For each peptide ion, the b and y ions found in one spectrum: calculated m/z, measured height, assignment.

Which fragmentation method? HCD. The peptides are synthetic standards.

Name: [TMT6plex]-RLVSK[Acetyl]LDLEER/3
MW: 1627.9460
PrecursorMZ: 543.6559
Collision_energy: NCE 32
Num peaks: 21
175.119 30 y1
193.639 3 b1++
250.181 1 b2++
299.716 2 b3++
304.162 59 y2
343.232 3 b4++
428.284 10 b5++
433.204 4 y3
484.826 7 b6++
542.340 100 b7++
546.288 27 y4
598.882 18 b8++
661.315 17 y5
663.403 60 b9++
685.456 7 b4
727.924 16 b10++
774.399 9 y6
855.561 1 b5
944.505 1 y7
1031.537 2 y8
1083.672 1 b7

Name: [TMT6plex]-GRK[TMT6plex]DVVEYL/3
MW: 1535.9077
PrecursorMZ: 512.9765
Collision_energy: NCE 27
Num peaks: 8
132.102 39 y1
295.165 51 y2
424.208 7 y3
458.292 100 b4++
507.827 23 b5++
557.361 30 b6++
621.882 89 b7++
703.414 74 b8++

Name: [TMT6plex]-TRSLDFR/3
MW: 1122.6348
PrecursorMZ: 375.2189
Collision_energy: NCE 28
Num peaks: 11
175.119 6 y1
244.163 7 b2++
287.679 3 b3++
322.187 61 y2
331.218 1 b1
344.221 2 b4++
401.735 100 b5++
437.214 7 y3
475.269 3 b6++
550.298 1 y4
637.330 1 y5

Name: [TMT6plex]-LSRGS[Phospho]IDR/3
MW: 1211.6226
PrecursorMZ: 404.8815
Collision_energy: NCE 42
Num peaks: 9
175.119 100 y1
202.119 4 y3++
290.146 21 y2
293.697 18 b3++
322.208 6 b4++
343.254 28 b1
403.230 12 y3
430.286 16 b2
643.409 2 b4

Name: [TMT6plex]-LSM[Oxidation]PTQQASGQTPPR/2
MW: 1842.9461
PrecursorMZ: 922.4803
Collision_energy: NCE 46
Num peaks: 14
175.119 52 y1
272.172 15 y2
343.254 84 b1
369.224 78 y3
430.286 100 b2
470.272 13 y4
577.322 10 b3
598.331 4 y5
655.352 15 y6
742.384 10 y7
813.421 10 y8
941.480 7 y9
1069.538 14 y10
1267.639 17 y12

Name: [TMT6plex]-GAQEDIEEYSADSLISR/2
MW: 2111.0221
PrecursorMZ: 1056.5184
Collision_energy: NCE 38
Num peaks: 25
175.119 33 y1
262.151 12 y2
287.192 24 b1
358.229 28 b2
375.235 7 y3
486.287 22 b3
488.319 5 y4
575.351 100 y5
615.330 15 b4
690.378 5 y6
730.357 65 b5
761.415 3 y7
843.441 16 b6
848.447 6 y8
972.484 16 b7
1011.511 9 y9
1101.526 18 b8
1140.553 7 y10
1264.589 5 b9
1269.596 5 y11
1351.621 2 b10
1382.680 11 y12
1497.707 4 y13
1537.686 4 b12
1626.749 1 y14

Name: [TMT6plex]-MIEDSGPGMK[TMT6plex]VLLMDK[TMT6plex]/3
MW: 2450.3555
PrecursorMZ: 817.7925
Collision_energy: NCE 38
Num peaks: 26
361.211 55 b1
376.276 100 y1
474.295 29 b2
491.303 19 y2
603.337 19 b3
622.343 34 y3
652.922 8 y7++
718.364 60 b4
735.427 27 y4
752.899 45 b10++
795.480 16 y10++
802.433 34 b11++
805.396 18 b5
823.991 11 y11++
848.511 27 y5
858.975 27 b12++
862.418 18 b6
867.507 29 y12++
915.517 11 b13++
925.020 6 y13++
947.580 15 y6
981.037 3 b14++
989.541 8 y14++
1016.492 6 b8
1038.551 13 b15++
1046.083 8 y15++

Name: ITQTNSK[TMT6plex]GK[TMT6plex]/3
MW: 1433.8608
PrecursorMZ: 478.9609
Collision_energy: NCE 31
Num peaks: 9
215.139 17 b2
376.276 28 y1
395.781 28 y3++
433.297 30 y2
439.297 46 y4++
496.319 51 y5++
546.843 100 y6++
610.872 72 y7++
661.396 38 y8++

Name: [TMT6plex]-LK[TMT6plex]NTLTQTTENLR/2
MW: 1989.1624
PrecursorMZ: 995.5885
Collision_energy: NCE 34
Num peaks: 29
175.119 100 y1
288.203 18 y2
343.254 47 b1
402.246 71 y3
531.289 15 y4
565.371 11 b6++
629.400 27 b7++
632.336 16 y5
679.924 31 b8++
700.512 40 b2
730.448 18 b9++
733.384 20 y6
794.969 33 b10++
814.555 25 b3
824.465 32 y12++
851.991 44 b11++
861.442 11 y7
908.533 23 b12++
915.603 23 b4
962.490 25 y8
1028.687 22 b5
1075.574 14 y9
1129.734 15 b6
1176.622 11 y10
1257.793 12 b7
1290.665 14 y11
1358.841 7 b8
1459.888 5 b9
1816.058 8 b12

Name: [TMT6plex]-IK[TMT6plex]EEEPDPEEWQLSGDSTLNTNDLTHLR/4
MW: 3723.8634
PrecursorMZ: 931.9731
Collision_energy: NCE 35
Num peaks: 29
175.119 9 y1
288.203 6 y2
343.254 5 b1
415.281 4 b3++
425.262 5 y3
479.802 6 b4++
526.310 6 y4
544.324 17 b5++
639.394 16 y5
650.363 100 b7++
698.890 4 b8++
754.421 7 y6
763.411 28 b9++
827.932 58 b10++
868.464 17 y7
920.972 11 b11++
958.597 4 b4
969.511 11 y8
985.001 8 b12++
1083.554 17 y9
1087.640 14 b5
1196.638 12 y10
1297.686 5 y11
1299.720 20 b7
1384.718 7 y12
1499.745 3 y13
1556.766 6 y14
1643.798 9 y15
1756.882 4 y16

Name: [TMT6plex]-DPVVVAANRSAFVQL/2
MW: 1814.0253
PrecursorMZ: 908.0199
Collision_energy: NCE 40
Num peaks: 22
132.102 1 y1
260.160 3 y2
345.197 100 b1
442.250 13 b2
541.318 21 b3
576.340 2 b9++
640.387 23 b4
655.375 2 b11++
728.909 2 b12++
739.455 14 b5
778.443 1 b13++
810.492 9 b6
820.468 2 y7
881.529 4 b7
934.510 2 y8
995.572 2 b8
1005.548 2 y9
1076.585 4 y10
1175.653 6 y11
1274.722 5 y12
1373.790 2 y13
1470.843 25 y14

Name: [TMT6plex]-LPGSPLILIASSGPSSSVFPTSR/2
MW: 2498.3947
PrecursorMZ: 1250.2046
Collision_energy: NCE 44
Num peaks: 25
175.119 24 y1
262.151 8 y2
343.254 100 b1
363.199 2 y3
440.307 7 b2
460.251 21 y4
497.328 16 b3
584.361 24 b4
607.320 14 y5
706.388 6 y6
793.420 7 y7
794.497 26 b6
880.452 6 y8
907.581 15 b7
1020.665 10 b8
1064.537 8 y10
1121.559 11 y11
1133.750 2 b9
1208.591 8 y12
1295.623 12 y13
1366.660 20 y14
1479.744 11 y15
1592.828 11 y16
1705.912 4 y17
1916.049 3 y19